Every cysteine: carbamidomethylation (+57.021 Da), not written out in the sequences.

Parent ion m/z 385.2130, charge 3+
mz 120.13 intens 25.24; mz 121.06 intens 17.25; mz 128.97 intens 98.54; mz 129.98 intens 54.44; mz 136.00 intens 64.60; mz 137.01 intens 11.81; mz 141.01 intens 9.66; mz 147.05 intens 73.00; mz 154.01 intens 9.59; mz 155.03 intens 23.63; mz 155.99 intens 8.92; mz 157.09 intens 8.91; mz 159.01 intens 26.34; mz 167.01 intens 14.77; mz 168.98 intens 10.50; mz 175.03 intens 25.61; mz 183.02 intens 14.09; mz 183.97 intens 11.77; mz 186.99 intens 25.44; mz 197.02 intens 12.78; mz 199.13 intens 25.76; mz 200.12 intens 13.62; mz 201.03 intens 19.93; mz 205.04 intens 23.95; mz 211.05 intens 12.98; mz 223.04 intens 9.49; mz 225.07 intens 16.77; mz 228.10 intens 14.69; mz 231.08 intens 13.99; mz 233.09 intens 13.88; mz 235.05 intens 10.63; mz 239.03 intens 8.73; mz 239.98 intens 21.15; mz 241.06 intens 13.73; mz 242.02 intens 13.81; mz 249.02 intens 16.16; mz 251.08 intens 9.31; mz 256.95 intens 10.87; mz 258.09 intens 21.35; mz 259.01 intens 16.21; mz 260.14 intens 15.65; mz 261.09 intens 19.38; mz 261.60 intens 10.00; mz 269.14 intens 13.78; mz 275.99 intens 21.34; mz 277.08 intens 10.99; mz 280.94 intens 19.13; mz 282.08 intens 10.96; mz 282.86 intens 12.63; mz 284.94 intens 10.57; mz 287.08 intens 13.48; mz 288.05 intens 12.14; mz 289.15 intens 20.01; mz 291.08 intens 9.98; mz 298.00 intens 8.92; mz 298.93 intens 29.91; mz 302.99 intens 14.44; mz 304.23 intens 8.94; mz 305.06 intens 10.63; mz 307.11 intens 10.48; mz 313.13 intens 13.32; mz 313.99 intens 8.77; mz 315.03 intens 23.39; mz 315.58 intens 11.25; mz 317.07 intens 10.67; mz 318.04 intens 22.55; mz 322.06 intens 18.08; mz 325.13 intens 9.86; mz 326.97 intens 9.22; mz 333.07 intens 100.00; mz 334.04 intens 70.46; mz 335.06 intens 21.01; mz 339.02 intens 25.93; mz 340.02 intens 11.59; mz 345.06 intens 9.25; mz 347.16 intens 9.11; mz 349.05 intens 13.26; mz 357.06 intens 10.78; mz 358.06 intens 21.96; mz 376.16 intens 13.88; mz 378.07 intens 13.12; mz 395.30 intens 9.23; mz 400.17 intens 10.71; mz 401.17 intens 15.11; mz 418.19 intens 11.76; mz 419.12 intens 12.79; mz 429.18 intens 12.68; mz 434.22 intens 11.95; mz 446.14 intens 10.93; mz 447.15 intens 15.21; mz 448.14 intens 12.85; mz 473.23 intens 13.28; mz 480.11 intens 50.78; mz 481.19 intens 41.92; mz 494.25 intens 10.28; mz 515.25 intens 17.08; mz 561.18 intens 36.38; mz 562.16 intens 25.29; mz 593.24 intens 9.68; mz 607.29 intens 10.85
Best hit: KVFADLFGEK [firm, 98%]
Elemental formula: C55H84N12O15
Calculated mass: 1152.6179 Da
Share of listed intensity explained: 22%
Backbone bonds with an ion: 7 of 9
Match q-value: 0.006
From protein: Glycoside hydrolase, family 57 (Tery_2345, Q112K9)
Location: 150-159
Order not shown by the fragments: K1-V2, F3-A4
Peaks accounted for:
m/z 147.05: y1
m/z 275.99: y2
m/z 333.07: y3
m/z 480.11: y4
m/z 593.24: y5
m/z 228.10: b2
m/z 446.14: b4
m/z 561.18: b5
m/z 128.97: y1-H2O
m/z 347.16: a3

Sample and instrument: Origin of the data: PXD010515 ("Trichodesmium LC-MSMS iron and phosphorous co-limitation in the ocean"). The sample under study is from Trichodesmium erythraeum IMS101. The digestion used trypsin. Instrument: Orbitrap Fusion. MS2 resolution: low (0.5 m/z tolerance).